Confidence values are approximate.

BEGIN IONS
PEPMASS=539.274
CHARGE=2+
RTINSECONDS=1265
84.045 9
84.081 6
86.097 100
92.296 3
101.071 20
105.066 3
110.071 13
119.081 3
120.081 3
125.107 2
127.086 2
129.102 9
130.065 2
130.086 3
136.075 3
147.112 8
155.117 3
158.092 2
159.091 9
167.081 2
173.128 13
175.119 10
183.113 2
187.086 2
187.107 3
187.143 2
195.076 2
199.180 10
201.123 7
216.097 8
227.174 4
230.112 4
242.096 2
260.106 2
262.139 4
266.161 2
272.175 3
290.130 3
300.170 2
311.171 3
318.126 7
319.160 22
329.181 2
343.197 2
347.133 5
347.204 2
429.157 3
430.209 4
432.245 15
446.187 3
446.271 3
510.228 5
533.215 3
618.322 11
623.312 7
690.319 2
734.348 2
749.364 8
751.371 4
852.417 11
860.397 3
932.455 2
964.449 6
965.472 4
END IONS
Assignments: y1 +K 147.11 | y2 +D 262.14 | y3 +G 319.16 | y4 +I 432.25 | y5 +W 618.32 | y6 +M 749.36 | y8 +SQ 964.45 | b2 +LS 201.12 | b3 +Q 329.18 | y1-H2O 129.10 | y1-NH3 130.09 | y7-NH3 860.40 | y7-H2O^2 430.21 | b2-H2O 183.11 | b3-H2O 311.17 | a2 173.13 | internal SQ 216.10 | internal QM 260.11 | internal WI-CO 272.18 | internal MW-CO 290.13 | internal WI 300.17 | internal MW 318.13 | internal QMW 446.19 | internal SQMW 533.22 | imm. Q-NH3 84.05 | imm. K-NH3 84.08 | imm. L/I 86.10 | imm. Q 101.07 | imm. W 159.09
Putative peptide: LSQMWIGDK
Assignment confidence: 0.99
Lower-ranked matches: none close
Molecular formula: C48H76N12O14S | Share of listed intensity explained: 69% | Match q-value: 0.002 | Cleavage: one end was not made by the enzyme

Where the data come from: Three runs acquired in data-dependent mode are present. The peptides come from proteins digested with trypsin. Ions fragmented via HCD.